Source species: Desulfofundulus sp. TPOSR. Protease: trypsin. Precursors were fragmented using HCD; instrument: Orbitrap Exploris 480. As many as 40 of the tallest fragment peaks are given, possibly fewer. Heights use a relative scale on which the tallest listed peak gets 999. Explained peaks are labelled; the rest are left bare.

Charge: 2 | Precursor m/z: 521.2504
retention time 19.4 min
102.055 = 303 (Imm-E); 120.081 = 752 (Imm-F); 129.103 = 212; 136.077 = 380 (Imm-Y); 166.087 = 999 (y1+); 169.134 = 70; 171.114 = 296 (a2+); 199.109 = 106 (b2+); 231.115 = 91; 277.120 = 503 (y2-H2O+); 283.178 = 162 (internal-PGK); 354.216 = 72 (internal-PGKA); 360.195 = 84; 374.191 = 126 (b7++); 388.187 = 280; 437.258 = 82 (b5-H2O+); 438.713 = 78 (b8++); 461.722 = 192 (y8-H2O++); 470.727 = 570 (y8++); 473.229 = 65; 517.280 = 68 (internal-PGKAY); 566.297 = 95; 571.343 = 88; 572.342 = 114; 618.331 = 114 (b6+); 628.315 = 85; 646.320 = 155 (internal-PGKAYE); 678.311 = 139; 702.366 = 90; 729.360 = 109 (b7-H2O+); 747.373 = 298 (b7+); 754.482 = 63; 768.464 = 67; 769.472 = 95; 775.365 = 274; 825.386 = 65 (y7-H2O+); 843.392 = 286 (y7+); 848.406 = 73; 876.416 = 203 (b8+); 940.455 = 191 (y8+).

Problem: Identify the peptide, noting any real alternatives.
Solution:
1. TPGKAYEEF | very high, 99%

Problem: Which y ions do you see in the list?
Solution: y1, y7 and y8.

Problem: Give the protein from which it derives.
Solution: FAD-dependent oxidoreductase (GFC01_14055, A0A6N7ITI2, Desulfofundulus thermobenzoicus), residues 436 to 444 (shared; other genes: 1).

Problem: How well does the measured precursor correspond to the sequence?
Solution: The calculated m/z comes out at 521.2480, for an error of +4.6 ppm.